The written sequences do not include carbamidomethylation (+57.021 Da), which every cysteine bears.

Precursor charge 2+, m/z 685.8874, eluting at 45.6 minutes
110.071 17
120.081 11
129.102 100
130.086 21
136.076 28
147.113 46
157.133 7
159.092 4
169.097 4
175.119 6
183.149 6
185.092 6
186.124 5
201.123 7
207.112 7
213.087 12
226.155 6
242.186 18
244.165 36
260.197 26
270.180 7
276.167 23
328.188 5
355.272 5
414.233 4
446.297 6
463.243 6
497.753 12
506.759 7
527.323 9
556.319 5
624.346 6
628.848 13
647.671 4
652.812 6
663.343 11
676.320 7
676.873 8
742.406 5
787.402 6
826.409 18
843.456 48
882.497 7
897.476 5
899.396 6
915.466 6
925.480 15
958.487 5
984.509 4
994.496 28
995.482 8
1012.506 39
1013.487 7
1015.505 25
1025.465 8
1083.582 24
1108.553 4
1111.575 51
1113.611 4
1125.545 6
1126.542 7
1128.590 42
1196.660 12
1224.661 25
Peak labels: 147.113 y1 +K; 260.197 y2 +L; 446.297 y4 +SV; 1113.611 y9; 663.343 b5; 826.409 b6 +Y; 925.480 b7 +V; 463.243 b7^2; 1012.506 b8 +S; 506.759 b8^2; 1111.575 b9 +V; 1224.661 b10 +L; 129.102 y1-H2O; 130.086 y1-NH3; 242.186 y2-H2O; 994.496 b8-H2O; 995.482 b8-NH3; 497.753 b8-H2O^2; 897.476 a7; 984.509 a8; 1083.582 a9; 1196.660 a10; 676.873 precursor-H2O^2; 136.076 imm Y
Putative peptide: TRYEIYVSVLK [99%]
Modifications: none; Theoretical neutral mass: 1369.7606 Da; Precursor error: -0.2 ppm; Matched intensity: 56%; Bonds covered: 7 of 10; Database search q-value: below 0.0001

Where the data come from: Species listed for the study: Homo sapiens and Mus musculus. Sample details: strain: C57BL/6; material: cerebellum; genotype: Sacs knockout; extract: whole tissue lysate (8 M urea); method: Orbitrap Exploris 480. The digestion used trypsin. Acquired with HCD fragmentation.